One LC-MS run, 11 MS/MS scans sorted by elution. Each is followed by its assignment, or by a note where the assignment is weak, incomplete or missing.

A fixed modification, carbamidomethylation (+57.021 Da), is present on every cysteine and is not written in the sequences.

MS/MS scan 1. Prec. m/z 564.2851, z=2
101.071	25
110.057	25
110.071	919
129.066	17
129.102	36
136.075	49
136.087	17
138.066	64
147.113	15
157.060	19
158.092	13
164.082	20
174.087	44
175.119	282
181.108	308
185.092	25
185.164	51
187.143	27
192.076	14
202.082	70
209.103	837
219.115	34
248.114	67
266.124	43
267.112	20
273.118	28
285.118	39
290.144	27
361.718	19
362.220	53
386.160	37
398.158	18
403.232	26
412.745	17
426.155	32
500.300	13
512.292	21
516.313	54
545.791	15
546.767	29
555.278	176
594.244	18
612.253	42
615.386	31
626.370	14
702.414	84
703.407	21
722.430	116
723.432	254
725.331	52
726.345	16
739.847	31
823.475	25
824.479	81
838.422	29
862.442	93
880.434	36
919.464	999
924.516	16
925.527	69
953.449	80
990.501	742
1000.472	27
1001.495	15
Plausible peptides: {"HAGCSVLIDR": "almost certain"}
PTMs: only the fixed ones; Monoisotopic mass: 1126.5553 Da; Stretches of unproven order: none
What each peak is:
ion	m/z
internal AG-CO	101.071
H immonium	110.071
internal AG	129.066
y1-NH3	158.092
y1	175.119
a2	181.108
b2	209.103
b3-H2O	248.114
b3	266.124
y2-NH3	273.118
y2	290.144
a4	398.158
y3	403.232
b4	426.155
y4	516.313
precursor-H2O^2+	555.278
b6-H2O	594.244
b6	612.253
y5	615.386
y6	702.414
b7	725.331
b8	838.422
y7	862.442
y8	919.464
b9	953.449
y9	990.501

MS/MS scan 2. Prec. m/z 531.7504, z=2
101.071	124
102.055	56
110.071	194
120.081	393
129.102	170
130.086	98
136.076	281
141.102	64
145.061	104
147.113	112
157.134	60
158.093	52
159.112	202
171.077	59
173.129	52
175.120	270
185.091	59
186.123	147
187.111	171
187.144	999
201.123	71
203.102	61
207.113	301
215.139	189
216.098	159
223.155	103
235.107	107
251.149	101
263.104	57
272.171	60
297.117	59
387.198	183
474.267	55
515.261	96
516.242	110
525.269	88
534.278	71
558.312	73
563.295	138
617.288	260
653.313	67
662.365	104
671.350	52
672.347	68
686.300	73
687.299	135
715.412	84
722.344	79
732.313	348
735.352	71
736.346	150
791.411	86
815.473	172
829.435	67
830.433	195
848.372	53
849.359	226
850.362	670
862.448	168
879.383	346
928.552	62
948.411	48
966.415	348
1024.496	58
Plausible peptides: {"TIYCGSFSK": "highly likely"}
PTMs: only the fixed ones; Monoisotopic mass: 1061.4852 Da; Stretches of unproven order: T1-I2, Y3-C4, G5-S8
What each peak is:
ion	m/z
F immonium	120.081
y1-H2O	129.102
y1-NH3	130.086
Y immonium	136.076
y1	147.113
a2	187.144
b2	215.139
y5	525.269
y7	848.372

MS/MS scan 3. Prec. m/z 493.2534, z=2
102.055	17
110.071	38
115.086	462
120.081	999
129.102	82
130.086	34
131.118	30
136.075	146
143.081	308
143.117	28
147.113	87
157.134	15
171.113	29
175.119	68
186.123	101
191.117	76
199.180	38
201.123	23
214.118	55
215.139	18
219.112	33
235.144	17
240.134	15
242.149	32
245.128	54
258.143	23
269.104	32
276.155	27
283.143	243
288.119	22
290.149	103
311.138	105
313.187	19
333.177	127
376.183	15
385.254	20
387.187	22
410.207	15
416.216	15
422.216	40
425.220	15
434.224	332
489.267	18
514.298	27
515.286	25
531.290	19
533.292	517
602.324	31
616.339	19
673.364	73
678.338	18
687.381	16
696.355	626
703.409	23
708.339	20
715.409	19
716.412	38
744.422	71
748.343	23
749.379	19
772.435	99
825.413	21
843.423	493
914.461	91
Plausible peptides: {"AAFYVTGEK": "almost certain"}
PTMs: none; Monoisotopic mass: 984.4916 Da; Stretches of unproven order: none
What each peak is:
ion	m/z
E immonium	102.055
a2	115.086
F immonium	120.081
y1-H2O	129.102
y1-NH3	130.086
Y immonium	136.075
b2	143.081
y1	147.113
internal AF-CO	191.117
internal VT	201.123
internal AF	219.112
y2-H2O	258.143
y2	276.155
internal FY-CO	283.143
internal TGE	288.119
b3	290.149
internal FY	311.138
y3	333.177
internal VTGE	387.187
internal FYV	410.207
y4-H2O	416.216
y7^2+	422.216
y4	434.224
y5-H2O	515.286
y5	533.292
y6-H2O	678.338
y6	696.355
y7-H2O	825.413
y7	843.423
y8	914.461

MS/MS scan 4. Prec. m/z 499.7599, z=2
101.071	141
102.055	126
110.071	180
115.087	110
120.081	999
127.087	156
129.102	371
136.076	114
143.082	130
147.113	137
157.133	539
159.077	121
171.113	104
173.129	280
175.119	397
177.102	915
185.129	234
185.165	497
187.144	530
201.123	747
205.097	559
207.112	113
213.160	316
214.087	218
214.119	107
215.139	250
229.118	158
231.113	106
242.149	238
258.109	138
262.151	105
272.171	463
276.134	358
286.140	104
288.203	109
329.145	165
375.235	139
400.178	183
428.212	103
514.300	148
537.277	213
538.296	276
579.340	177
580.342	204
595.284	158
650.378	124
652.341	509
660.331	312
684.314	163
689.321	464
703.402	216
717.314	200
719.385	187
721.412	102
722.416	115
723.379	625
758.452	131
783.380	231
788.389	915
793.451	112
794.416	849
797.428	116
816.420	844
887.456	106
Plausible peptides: {"GFAANYISR": "highly likely"}
PTMs: none; Monoisotopic mass: 997.4981 Da; Stretches of unproven order: G1-F2
What each peak is:
ion	m/z
F immonium	120.081
Y immonium	136.076
y1	175.119
a2	177.102
b2	205.097
y2	262.151
b3	276.134
y3	375.235
y4	538.296
y5	652.341
y6	723.379
y7	794.416

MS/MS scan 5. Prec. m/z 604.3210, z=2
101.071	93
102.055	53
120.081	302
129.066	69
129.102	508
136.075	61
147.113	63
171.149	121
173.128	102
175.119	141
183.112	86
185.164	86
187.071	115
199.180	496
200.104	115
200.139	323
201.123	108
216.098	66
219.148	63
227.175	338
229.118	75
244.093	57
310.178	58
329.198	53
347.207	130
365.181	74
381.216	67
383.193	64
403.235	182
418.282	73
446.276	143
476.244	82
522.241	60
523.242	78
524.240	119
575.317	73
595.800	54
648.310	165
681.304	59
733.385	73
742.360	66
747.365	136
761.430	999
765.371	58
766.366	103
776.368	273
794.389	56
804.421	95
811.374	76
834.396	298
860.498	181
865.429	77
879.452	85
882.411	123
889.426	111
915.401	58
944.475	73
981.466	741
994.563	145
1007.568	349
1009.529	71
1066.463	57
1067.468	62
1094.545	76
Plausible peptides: {"ILFSGDVGASNK": "almost certain"}
PTMs: none; Monoisotopic mass: 1206.6245 Da; Stretches of unproven order: G5-D6, G8-N11
What each peak is:
ion	m/z
F immonium	120.081
y1-H2O	129.102
y1	147.113
a2	199.180
internal GAS	216.098
b2	227.175
y8-H2O^2+	365.181
y5	476.244
y6	575.317
precursor-NH3^2+	595.800
y8	747.365
y9	834.396
y10	981.466
y11	1094.545
Probable second peptide in the scan: AKFVPTVFAAR, charge 2, m/z 603.86; its peaks: y1 175.119, b2 200.139, b3 347.207, b4 446.276, y7 761.430, y8 860.498, y9 1007.568

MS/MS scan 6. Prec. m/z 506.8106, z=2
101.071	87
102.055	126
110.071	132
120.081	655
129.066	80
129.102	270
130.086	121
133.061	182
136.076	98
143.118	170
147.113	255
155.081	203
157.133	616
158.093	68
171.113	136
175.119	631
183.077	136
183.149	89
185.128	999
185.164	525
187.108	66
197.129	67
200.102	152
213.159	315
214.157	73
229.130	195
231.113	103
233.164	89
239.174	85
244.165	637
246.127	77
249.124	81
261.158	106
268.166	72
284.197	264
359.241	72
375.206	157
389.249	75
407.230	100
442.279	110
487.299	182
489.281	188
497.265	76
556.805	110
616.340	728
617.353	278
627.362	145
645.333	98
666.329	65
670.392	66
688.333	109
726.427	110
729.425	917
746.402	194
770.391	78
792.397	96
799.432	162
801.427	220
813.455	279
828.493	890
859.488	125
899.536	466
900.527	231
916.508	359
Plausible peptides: {"IAVIEQAIR": "almost certain"}
PTMs: none; Monoisotopic mass: 1011.6077 Da; Stretches of unproven order: A7-I8
What each peak is:
ion	m/z
Q immonium	101.071
E immonium	102.055
a2	157.133
y1-NH3	158.093
y1	175.119
b2	185.128
b3	284.197
y3	359.241
y4	487.299
y5	616.340
y6	729.425
y7	828.493
y8	899.536
Probable second peptide in the scan: RLPPYVFEQVNR, charge 3, m/z 506.61; its peaks: b5 627.362, y5 645.333, b6 726.427, y6 792.397

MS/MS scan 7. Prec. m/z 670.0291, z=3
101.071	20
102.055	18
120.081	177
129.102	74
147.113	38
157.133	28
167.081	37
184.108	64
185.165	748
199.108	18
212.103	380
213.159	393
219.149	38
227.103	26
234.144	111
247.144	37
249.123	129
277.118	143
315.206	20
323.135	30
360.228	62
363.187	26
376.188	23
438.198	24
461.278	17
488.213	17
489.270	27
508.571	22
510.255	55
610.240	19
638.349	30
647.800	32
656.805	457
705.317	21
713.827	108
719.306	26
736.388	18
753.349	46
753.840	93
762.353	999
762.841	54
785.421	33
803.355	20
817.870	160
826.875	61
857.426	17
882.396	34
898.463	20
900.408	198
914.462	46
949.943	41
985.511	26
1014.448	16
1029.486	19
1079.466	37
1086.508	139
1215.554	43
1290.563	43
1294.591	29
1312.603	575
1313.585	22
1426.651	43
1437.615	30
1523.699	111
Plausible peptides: {"VLAGDKVLVEM[+15.9949]TPYDLTK": "about even"}
What each peak is:
ion	m/z
E immonium	102.055
y1-H2O	129.102
y1	147.113
a2	185.165
b2	213.159
y6	736.388
y16^2+	898.463

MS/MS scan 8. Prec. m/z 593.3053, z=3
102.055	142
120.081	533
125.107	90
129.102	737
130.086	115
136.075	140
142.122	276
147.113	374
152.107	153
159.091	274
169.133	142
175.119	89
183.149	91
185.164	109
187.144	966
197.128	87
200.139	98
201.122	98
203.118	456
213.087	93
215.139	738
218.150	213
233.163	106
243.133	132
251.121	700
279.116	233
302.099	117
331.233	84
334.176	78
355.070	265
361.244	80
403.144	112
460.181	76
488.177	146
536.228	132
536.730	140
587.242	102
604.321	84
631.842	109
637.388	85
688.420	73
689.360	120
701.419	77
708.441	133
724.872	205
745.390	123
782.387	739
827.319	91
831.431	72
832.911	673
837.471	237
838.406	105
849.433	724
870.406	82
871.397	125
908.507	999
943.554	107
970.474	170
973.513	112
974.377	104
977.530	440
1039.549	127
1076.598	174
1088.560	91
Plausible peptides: {"LTDADWVKPYEELAK": "almost certain"}
PTMs: none; Monoisotopic mass: 1776.8934 Da; Stretches of unproven order: P9-E12
What each peak is:
ion	m/z
E immonium	102.055
y1-H2O	129.102
y1-NH3	130.086
Y immonium	136.075
y1	147.113
W immonium	159.091
a2	187.144
b2-H2O	197.128
y2-H2O	200.139
y2-NH3	201.122
b2	215.139
y2	218.150
internal EL	243.133
internal DAD	302.099
y3	331.233
internal TDAD	403.144
internal DADW	488.177
y10^2+	631.842
y11^2+	689.360
y12^2+	724.872
y13^2+	782.387
y7-H2O	831.431
y14^2+	832.911
y7	849.433
y8	977.530
y9	1076.598
Probable second peptide in the scan: FMAEAYILTK, charge 2, m/z 593.81; its peaks: b2 279.116, y3 361.244, y5 637.388, y7 837.471, y8 908.507, y9 1039.549

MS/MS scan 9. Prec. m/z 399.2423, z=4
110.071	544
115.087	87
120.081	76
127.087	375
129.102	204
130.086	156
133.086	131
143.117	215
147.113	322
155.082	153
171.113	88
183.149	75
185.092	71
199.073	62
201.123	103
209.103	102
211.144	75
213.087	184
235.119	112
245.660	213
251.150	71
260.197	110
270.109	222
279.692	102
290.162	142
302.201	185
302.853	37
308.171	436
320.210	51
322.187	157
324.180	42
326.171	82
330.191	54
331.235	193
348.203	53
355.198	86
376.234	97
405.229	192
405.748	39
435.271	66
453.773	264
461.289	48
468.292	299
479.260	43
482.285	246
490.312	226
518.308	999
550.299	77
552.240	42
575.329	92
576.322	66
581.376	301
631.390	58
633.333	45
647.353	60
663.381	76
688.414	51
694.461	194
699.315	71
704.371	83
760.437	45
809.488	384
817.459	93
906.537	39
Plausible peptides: {"GIHPLLGPDLLHALK": "almost certain"}
PTMs: none; Monoisotopic mass: 1592.9402 Da; Stretches of unproven order: G1-I2
What each peak is:
ion	m/z
H immonium	110.071
internal GP-CO	127.087
y1-H2O	129.102
y1-NH3	130.086
a2	143.117
y1	147.113
internal GP	155.082
b2	171.113
internal PL-CO	183.149
internal PD-CO	185.092
internal HA	209.103
internal PL	211.144
internal PD	213.087
internal HP	235.119
internal IH	251.150
y2	260.197
internal GPD	270.109
b3-H2O	290.162
y8^3+	302.853
b3	308.171
internal LHA	322.187
internal PDL	326.171
y3	331.235
internal IHP	348.203
b4	405.229
internal LLHA	435.271
y8^2+	453.773
internal IHPL	461.289
y4	468.292
internal DLLH	479.260
y9^2+	482.285
a5	490.312
b5	518.308
y5	581.376
b6	631.390
internal PDLLHA	647.353
b7	688.414
y6	694.461
y7	809.488
y8	906.537

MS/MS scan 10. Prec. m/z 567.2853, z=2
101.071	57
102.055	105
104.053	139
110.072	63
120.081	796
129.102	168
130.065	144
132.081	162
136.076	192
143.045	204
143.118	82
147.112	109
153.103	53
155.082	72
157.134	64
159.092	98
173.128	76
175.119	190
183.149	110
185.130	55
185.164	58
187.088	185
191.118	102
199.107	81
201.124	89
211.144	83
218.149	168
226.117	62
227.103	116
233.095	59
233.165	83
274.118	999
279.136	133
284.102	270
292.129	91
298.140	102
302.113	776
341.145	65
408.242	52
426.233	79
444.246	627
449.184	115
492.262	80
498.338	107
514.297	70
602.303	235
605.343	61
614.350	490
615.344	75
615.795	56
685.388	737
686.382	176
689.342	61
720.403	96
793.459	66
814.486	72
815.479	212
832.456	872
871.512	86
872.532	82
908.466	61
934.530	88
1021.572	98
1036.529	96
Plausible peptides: {"DWFAGLPEAK": "almost certain"}
PTMs: none; Monoisotopic mass: 1132.5553 Da; Stretches of unproven order: D1-W2, G5-L6, P7-E8
What each peak is:
ion	m/z
E immonium	102.055
F immonium	120.081
y1-H2O	129.102
y1	147.112
W immonium	159.092
internal LP-CO	183.149
internal PE-CO	199.107
y2-NH3	201.124
internal LP	211.144
y2	218.149
internal PE	227.103
a2	274.118
b2-H2O	284.102
internal PEA	298.140
b2	302.113
y4-H2O	426.233
y4	444.246
b3	449.184
y6	614.350
y7	685.388
y8	832.456

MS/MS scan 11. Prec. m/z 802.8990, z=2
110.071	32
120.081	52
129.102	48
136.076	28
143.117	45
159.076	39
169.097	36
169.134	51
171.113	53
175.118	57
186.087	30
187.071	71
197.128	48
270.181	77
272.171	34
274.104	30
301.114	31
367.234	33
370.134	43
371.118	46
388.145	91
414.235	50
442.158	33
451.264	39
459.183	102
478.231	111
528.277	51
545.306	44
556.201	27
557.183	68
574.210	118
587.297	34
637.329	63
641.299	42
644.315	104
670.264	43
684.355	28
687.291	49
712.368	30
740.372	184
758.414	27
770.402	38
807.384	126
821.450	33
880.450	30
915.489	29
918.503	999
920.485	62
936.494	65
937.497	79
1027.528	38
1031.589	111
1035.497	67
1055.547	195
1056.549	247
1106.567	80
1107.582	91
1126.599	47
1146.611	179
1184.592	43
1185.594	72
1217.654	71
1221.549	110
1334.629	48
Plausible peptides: {"DASNADIPAIADIYR": "almost certain"}
PTMs: none; Monoisotopic mass: 1603.7842 Da; Stretches of unproven order: D1-A2, A9-I10, A11-D12, I13-Y14
What each peak is:
ion	m/z
Y immonium	136.076
a2	159.076
internal PA	169.097
y1	175.118
internal NA	186.087
b2	187.071
b3	274.104
internal NAD	301.114
b4-H2O	370.134
b4-NH3	371.118
b4	388.145
b5-NH3	442.158
y3	451.264
b5	459.183
b6-H2O	556.201
b6-NH3	557.183
b6	574.210
y5	637.329
b7-NH3	670.264
b7	687.291
y7	821.450
y8	918.503
y9	1031.589
y10	1146.611
y11	1217.654
Probable second peptide in the scan: HFVEAGVPVLGIEPAENVAEVAR, charge 3, m/z 801.76; its peaks: y5 545.306, b6 641.299, b7 740.372, y7 758.414, b9 936.494, y10 1055.547, y11 1184.592

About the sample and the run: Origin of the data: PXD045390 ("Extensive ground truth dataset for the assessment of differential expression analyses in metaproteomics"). Proteins were cut into peptides with trypsin. Instrument: Orbitrap Exploris 480 (fragmentation by HCD).